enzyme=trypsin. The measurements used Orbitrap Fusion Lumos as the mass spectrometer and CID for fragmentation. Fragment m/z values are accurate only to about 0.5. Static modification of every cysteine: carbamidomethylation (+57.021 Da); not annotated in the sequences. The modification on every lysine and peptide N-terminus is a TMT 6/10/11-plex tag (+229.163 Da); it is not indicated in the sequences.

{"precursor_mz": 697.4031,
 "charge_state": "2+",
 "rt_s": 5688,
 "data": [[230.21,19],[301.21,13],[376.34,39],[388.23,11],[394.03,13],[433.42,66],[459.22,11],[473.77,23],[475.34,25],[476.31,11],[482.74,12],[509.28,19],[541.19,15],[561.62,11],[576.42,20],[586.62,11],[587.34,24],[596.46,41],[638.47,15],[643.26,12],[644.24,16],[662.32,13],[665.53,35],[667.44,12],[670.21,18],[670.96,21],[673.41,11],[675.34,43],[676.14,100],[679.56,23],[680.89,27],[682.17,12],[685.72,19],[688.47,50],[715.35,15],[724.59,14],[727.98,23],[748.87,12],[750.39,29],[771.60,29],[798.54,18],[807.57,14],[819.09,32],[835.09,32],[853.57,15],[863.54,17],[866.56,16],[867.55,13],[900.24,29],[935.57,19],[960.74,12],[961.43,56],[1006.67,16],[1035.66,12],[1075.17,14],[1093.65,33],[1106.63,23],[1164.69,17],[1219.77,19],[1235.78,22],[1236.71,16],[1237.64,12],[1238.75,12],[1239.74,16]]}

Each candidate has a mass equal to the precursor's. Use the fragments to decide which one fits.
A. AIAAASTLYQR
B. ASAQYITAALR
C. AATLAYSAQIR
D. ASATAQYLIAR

Best fit: B

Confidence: 99%
Fragment assignments:
807.57: y7
935.57: y8
1006.67: y9
1093.65: y10
301.21: b1
388.23: b2
459.22: b3
587.34: b4
750.39: b5
863.54: b6
1035.66: b8
1106.63: b9
1219.77: b10
688.47: precursor-H2O²⁺